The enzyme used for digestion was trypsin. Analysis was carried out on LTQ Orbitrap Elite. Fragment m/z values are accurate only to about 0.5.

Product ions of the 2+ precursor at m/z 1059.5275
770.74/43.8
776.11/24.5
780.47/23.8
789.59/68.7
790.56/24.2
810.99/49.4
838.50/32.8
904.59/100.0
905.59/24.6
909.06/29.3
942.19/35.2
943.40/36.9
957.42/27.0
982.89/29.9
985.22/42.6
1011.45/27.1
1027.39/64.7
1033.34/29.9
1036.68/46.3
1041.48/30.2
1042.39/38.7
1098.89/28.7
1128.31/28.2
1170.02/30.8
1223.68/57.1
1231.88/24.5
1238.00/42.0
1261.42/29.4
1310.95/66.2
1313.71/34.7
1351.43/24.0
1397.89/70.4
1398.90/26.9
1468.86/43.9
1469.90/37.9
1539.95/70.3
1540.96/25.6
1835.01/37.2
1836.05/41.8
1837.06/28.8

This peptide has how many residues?
19 amino acid residues.

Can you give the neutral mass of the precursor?
Mass (neutral) 2117.040 Da, computed as (m/z − 1.00728) × 2.

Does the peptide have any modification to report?
Yes. Mods: a heavy SILAC label on R14 and a heavy SILAC label on K19.

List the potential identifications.
1. FSSQEAASSFGDDR[+10.0083]LLIEK[+8.0142], 0.99

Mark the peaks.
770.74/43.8 y14^2
776.11/24.5 none
780.47/23.8 a8
789.59/68.7 y6
790.56/24.2 none
810.99/49.4 none
838.50/32.8 none
904.59/100.0 y7
905.59/24.6 y7 isotope
909.06/29.3 none
942.19/35.2 none
943.40/36.9 none
957.42/27.0 none
982.89/29.9 b18^2
985.22/42.6 none
1011.45/27.1 none
1027.39/64.7 none
1033.34/29.9 none
1036.68/46.3 none
1041.48/30.2 none
1042.39/38.7 b10
1098.89/28.7 none
1128.31/28.2 none
1170.02/30.8 none
1223.68/57.1 y10
1231.88/24.5 none
1238.00/42.0 none
1261.42/29.4 none
1310.95/66.2 y11
1313.71/34.7 none
1351.43/24.0 none
1397.89/70.4 y12
1398.90/26.9 y12 isotope
1468.86/43.9 y13
1469.90/37.9 y13 isotope
1539.95/70.3 y14
1540.96/25.6 y14 isotope
1835.01/37.2 b17
1836.05/41.8 b17 isotope
1837.06/28.8 none

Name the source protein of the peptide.
Propionyl-CoA carboxylase alpha chain, mitochondrial (Pcca, Q91ZA3), residues 240 to 258.

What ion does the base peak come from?
That's y7 at m/z 904.59, in other words the last 7 residues (DRLLIEK), charge 1+.

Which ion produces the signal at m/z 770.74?
The ion y14^2 gives the peak at m/z 770.74; it corresponds to the last 14 residues (AASSFGDDRLLIEK), charge 2+.